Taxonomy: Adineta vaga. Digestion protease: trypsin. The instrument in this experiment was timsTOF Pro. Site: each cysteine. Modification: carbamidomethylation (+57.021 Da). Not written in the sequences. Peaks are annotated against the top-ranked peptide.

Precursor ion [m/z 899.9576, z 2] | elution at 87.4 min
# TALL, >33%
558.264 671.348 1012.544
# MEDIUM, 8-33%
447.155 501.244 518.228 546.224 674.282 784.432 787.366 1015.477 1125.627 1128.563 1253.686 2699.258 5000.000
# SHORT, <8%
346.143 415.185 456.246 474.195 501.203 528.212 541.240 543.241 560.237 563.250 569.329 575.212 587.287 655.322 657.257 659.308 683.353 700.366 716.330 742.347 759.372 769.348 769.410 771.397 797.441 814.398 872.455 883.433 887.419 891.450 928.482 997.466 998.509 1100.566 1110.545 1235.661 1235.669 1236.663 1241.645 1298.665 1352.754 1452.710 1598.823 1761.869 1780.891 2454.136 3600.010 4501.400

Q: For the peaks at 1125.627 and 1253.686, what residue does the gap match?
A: Gap of 128.059 observed, consistent with residue mass 128.059 for glutamine (Q).

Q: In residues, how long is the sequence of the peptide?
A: 16 residues long.

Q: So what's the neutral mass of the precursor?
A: A neutral mass of 1797.901 Da follows from (m/z − 1.00728) × 2.

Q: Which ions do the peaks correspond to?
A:
501.244	y4
558.264	y5 +G
671.348	y6 +L
784.432	y7 +L
1012.544	y9 +LD
1125.627	y10 +L
1253.686	y11 +Q
1352.754	y12 +V
1598.823	y14 +MD
447.155	b4
546.224	b5 +V
674.282	b6 +Q
787.366	b7 +L
1015.477	b9 +LD
1128.563	b10 +L
1241.645	b11 +L
1298.665	b12 +G
541.240	y5-17
1235.669	y11-18
1236.663	y11-17
528.212	b5-18
657.257	b6-17
997.466	b9-18
1110.545	b10-18
518.228	a5
759.372	a7
1100.566	a10
891.450	prec-17^2
346.143	internal MDV
456.246	internal DVQL

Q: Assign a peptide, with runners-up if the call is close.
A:
  AEMDVQLLDLLGPNDR: 99%

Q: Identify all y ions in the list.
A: y4, y5, y6, y7, y9, y10, y11, y12 and y14.

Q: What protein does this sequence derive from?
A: glutamine--tRNA ligase (XAT740_LOCUS17206, A0A814MET4, Adineta ricciae), residues 175 to 190 (not unique: other genes encoding it, 7).

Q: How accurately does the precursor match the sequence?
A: The calculated m/z comes out at 899.9538, for an error of +4.2 ppm.